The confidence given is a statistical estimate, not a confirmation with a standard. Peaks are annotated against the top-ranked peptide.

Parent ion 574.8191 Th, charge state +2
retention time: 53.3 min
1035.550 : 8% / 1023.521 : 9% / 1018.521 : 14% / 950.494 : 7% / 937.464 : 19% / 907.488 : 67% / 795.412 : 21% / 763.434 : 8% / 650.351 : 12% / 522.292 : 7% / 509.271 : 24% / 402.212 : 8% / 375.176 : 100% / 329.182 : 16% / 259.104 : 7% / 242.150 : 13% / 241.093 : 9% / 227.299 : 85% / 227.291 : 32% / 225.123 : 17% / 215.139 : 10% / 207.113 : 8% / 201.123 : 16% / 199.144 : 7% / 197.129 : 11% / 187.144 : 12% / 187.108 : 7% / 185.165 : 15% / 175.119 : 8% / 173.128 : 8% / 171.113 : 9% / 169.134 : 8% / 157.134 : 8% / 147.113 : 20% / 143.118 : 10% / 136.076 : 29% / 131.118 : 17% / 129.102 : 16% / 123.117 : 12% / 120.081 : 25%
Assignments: y1 = 147.113, y4 = 522.292, y5 = 650.351, y6 = 763.434, y8 = 907.488, y9 = 1035.550, b2 = 242.150, y1-H2O = 129.102, y9-NH3 = 1018.521, y9-H2O++ = 509.271, b2-NH3 = 225.123, int SLQ = 329.182, F immonium = 120.081
Possible sequences:
#1 IQGSLQDIFK, probability 99%
Modified residues: none | Formula: C52H85N13O16 | Calculated mass: 1147.6237 Da | Intensity explained: 34% | Source protein: Cadherin-13 (CDH13, P55290) | Location: 117-126 | Observed mass: 1147.624 Da | Residues the ladder does not order: G3-S4, D7-F9

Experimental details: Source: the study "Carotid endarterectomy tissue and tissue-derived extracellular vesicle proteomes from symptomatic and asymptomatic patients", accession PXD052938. The sample was sourced from Homo sapiens. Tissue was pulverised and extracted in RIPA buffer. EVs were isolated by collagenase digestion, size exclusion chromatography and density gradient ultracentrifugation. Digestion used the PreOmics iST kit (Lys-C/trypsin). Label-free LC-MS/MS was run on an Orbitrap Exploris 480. Proteins were cut into peptides with trypsin. MS instrument: Orbitrap Exploris 480 | fragmentation: HCD.